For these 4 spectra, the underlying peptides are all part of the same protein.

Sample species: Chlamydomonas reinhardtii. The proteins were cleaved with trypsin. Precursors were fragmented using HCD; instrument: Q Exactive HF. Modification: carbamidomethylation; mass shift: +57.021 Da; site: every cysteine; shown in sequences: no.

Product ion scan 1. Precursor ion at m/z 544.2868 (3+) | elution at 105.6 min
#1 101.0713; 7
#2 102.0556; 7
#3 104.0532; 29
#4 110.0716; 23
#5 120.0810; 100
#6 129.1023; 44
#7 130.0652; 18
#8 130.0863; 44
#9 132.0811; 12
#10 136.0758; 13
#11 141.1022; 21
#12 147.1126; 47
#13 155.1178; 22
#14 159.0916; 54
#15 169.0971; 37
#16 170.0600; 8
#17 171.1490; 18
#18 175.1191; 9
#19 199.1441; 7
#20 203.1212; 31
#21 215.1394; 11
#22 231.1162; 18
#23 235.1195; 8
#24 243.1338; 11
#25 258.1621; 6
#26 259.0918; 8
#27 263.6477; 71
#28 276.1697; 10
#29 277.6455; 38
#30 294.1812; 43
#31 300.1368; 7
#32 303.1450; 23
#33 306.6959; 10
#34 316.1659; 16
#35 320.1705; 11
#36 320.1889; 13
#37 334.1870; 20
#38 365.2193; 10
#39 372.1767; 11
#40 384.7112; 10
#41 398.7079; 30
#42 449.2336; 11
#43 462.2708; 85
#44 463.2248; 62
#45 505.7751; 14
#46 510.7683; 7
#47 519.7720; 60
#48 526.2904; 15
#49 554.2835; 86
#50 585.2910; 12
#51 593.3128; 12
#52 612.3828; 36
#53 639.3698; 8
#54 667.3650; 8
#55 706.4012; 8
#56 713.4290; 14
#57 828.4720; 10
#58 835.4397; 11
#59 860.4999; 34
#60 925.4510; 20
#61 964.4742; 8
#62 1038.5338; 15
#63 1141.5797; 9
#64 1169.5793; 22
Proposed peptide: YRPHLEELMPAFK (confidence 99%)
Fragment matches: 102.0556 imm E | 104.0532 imm M | 110.0716 imm H | 120.0810 imm F | 129.1023 y1-H2O | 130.0863 y1-NH3 | 136.0758 imm Y | 141.1022 PA-CO internal | 147.1126 y1 | 169.0971 PA internal | 215.1394 LE-CO internal | 235.1195 PH internal | 243.1338 LE internal | 259.0918 EE internal | 276.1697 y2-H2O | 277.6455 b4++ | 294.1812 y2 | 300.1368 MPA internal | 303.1450 b2-NH3 | 316.1659 PAF internal | 320.1705 b2 | 334.1870 b5++ | 365.2193 y3 | 372.1767 LEE internal | 398.7079 b6++ | 462.2708 y4 | 463.2248 b7++ | 510.7683 b8-H2O++ | 519.7720 b8++ | 526.2904 a4 | 554.2835 b4 | 585.2910 b9++ | 593.3128 y5 | 639.3698 a5 | 667.3650 b5 | 706.4012 y6 | 835.4397 y7 | 925.4510 b7 | 964.4742 y8 | 1038.5338 b8 | 1141.5797 a9 | 1169.5793 b9

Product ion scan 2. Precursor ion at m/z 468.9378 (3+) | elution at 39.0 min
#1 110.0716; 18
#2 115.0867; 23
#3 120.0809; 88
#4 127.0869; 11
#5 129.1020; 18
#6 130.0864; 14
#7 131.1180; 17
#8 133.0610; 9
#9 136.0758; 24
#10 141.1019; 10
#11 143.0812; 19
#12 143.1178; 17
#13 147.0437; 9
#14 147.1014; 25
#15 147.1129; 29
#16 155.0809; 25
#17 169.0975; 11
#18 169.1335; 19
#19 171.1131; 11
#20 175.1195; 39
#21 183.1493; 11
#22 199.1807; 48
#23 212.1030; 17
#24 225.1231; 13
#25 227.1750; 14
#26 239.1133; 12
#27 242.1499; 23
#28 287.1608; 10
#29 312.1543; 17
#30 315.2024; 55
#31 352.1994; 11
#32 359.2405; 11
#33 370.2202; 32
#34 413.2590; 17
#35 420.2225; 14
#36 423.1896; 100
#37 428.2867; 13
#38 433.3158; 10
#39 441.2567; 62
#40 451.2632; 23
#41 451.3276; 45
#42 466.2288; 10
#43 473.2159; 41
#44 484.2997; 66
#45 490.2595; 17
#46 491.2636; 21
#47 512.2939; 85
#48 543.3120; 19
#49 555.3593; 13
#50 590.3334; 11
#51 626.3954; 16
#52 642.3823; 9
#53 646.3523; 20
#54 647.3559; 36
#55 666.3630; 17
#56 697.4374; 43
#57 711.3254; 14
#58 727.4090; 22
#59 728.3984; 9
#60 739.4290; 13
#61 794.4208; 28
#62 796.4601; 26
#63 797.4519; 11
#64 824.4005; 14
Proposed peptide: RAAAAAPGPVDLPAK (confidence 99%)
Fragment matches: 129.1020 y1-H2O | 130.0864 y1-NH3 | 147.1129 y1 | 312.1543 PVD internal | 315.2024 y3 | 370.2202 b4 | 413.2590 a5 | 428.2867 y4 | 441.2567 b5 | 466.2288 PGPVD internal | 484.2997 a6 | 512.2939 b6 | 543.3120 y5 | 642.3823 y6 | 666.3630 b8 | 739.4290 y7 | 796.4601 y8

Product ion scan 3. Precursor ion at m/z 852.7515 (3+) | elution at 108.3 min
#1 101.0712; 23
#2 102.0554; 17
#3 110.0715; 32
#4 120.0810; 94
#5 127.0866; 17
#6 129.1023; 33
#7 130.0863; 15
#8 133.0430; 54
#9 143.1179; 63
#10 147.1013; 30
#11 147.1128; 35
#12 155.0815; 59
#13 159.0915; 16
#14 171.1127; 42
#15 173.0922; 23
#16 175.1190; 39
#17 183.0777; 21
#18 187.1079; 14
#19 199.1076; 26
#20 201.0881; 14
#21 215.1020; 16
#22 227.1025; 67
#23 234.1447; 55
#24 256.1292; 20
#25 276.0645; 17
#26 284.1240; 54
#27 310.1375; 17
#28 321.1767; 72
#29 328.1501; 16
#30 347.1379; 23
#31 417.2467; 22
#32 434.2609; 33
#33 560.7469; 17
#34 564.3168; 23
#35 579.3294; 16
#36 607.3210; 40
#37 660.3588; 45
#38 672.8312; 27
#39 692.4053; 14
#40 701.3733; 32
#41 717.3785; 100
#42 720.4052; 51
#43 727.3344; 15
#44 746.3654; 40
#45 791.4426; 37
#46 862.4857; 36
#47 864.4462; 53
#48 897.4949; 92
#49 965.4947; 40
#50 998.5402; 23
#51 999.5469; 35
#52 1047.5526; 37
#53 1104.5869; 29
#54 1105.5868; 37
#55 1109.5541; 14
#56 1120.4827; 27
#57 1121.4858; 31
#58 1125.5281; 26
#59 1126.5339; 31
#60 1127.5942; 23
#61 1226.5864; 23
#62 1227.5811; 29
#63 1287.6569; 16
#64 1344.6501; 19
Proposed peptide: AVLDAHIAAGQGPETCTFGPELSSK (confidence 99%)
Fragment matches: 101.0712 imm Q | 102.0554 imm E | 110.0715 imm H | 120.0810 imm F | 127.0866 GP-CO internal | 129.1023 y1-H2O | 130.0863 y1-NH3 | 133.0430 imm C(cam) | 143.1179 a2 | 147.1128 y1 | 155.0815 GP internal | 171.1127 b2 | 199.1076 PE-CO internal | 227.1025 PE internal | 234.1447 y2 | 284.1240 GPE internal | 310.1375 PET-H2O internal | 321.1767 y3 | 328.1501 PET internal | 434.2609 y4 | 579.3294 a6 | 607.3210 b6 | 660.3588 y6 | 692.4053 a7 | 717.3785 y7 | 720.4052 b7 | 791.4426 b8 | 862.4857 b9 | 864.4462 y8 | 965.4947 y9 | 1047.5526 b11 | 1104.5869 b12 | 1105.5868 b12 M+1 | 1125.5281 y10 | 1126.5339 y10 M+1

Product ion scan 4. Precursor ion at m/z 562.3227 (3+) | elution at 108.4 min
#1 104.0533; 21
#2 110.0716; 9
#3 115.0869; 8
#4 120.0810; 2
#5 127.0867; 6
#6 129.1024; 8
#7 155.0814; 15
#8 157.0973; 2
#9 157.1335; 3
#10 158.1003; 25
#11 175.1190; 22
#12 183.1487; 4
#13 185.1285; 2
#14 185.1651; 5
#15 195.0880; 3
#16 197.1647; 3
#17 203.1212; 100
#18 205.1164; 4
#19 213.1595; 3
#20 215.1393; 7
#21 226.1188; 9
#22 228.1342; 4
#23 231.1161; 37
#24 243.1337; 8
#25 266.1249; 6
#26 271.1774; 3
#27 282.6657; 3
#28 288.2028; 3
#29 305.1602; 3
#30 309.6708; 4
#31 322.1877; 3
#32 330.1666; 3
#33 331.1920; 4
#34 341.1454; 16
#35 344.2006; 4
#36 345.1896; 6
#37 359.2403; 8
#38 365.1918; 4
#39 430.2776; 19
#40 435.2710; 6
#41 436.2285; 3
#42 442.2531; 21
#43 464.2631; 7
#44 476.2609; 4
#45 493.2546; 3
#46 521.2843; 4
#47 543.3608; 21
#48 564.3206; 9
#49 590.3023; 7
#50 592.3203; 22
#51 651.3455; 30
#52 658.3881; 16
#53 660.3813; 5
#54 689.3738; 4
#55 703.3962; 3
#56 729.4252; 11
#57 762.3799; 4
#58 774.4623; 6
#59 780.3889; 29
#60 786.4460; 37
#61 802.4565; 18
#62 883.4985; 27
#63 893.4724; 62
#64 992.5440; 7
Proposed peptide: GVAVHGAPLPGADLAALR (confidence 99%)
Fragment matches: 110.0716 imm H | 129.1024 a2 | 157.0973 b2 | 175.1190 y1 | 226.1188 GAP internal | 228.1342 b3 | 266.1249 HGA internal | 271.1774 y2-NH3 | 288.2028 y2 | 341.1454 PGAD internal | 345.1896 b8++ | 359.2403 y3 | 365.1918 AVHG internal | 430.2776 y4 | 442.2531 y9++ | 464.2631 b5 | 521.2843 b6 | 543.3608 y5 | 592.3203 b7 | 658.3881 y6 | 689.3738 b8 | 729.4252 y7 | 774.4623 a9 | 786.4460 y8 | 802.4565 b9 | 883.4985 y9
Likely also present: MVLESELFR, 2+, precursor 562.30. Ions: 231.1161 b2 | 322.1877 y2 | 344.2006 b3 | 435.2710 y3 | 651.3455 y5 | 780.3889 y6 | 893.4724 y7 | 992.5440 y8

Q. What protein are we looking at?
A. PF6 protein (CHLRE_10g434400v5, Q9ATK5).